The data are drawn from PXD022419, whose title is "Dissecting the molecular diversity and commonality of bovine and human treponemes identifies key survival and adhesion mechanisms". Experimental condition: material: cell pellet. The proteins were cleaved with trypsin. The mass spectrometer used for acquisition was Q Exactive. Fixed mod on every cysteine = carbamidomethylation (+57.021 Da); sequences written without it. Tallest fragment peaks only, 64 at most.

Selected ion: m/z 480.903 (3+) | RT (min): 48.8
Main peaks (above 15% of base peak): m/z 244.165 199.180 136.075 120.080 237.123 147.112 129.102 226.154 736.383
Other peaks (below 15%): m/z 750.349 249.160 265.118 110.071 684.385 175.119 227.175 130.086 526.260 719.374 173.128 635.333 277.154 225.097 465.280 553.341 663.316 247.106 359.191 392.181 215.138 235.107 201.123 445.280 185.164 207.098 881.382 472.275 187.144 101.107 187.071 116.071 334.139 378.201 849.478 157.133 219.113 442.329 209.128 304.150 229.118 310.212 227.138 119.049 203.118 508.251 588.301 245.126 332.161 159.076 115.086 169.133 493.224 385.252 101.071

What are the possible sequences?
IIADFMSHTYSR (0.99)

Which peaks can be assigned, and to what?
m/z 175.12: y1
m/z 526.26: y4
m/z 663.32: y5
m/z 332.16: y5(2+)
m/z 750.35: y6
m/z 881.38: y7
m/z 227.18: b2
m/z 245.13: y2-NH3
m/z 508.25: y4-H2O
m/z 199.18: a2
m/z 334.14: internal ADF
m/z 110.07: immonium H
m/z 120.08: immonium F
m/z 136.08: immonium Y
Probably mixed in: LLTYLDPK, charge 2, m/z 481.78; its peaks: y1 147.11, y2 244.17, y3 359.19, y4 472.28, y5 635.33, y6 736.38